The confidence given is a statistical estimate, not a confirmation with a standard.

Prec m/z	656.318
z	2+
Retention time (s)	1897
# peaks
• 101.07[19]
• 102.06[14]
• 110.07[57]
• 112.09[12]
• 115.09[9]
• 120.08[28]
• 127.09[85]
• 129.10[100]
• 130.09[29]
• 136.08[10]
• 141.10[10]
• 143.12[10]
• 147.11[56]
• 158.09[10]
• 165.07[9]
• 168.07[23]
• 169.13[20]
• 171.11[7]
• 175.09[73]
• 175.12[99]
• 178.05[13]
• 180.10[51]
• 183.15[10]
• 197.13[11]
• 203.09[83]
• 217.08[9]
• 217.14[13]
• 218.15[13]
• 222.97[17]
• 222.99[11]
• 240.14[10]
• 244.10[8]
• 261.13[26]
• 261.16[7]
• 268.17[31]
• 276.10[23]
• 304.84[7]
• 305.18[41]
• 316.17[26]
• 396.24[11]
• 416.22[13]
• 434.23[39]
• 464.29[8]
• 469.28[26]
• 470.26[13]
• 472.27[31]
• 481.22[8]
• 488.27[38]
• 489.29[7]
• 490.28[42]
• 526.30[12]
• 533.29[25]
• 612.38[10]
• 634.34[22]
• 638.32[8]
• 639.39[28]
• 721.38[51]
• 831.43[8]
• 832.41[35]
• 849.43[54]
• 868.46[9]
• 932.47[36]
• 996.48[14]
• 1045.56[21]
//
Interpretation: AMLM[Oxidation]QSTVESAK - very strong
Modified residues: oxidation on M4
Calculated mass: 1310.6210 Da
Explained intensity: 45%
From protein: C-1-tetrahydrofolate synthase, cytoplasmic (MTHFD1, P11586)
Location: 281-292
Species: Homo sapiens
Explained peaks:
- y1-H2O, 129.10
- b2, 203.09
- a2, 175.09
- y1, 147.11
- y8, 849.43
- y7, 721.38
- y3, 305.18
- y4, 434.23
- y9-CH4SO, 932.47
- y8-NH3, 832.41
- y1-NH3, 130.09
- b3, 316.17
- y5, 533.29
- y6, 634.34
- imm(Q), 101.07
- imm(E), 102.06
- y9, 996.48
- y4-H2O, 416.22
- y2, 218.15
- y8-H2O, 831.43

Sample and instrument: The sample is from Homo sapiens. Recorded for this sample: material: liver tissue; method: LC-MS/MS, Q Exactive HF. Fragmentation used: HCD.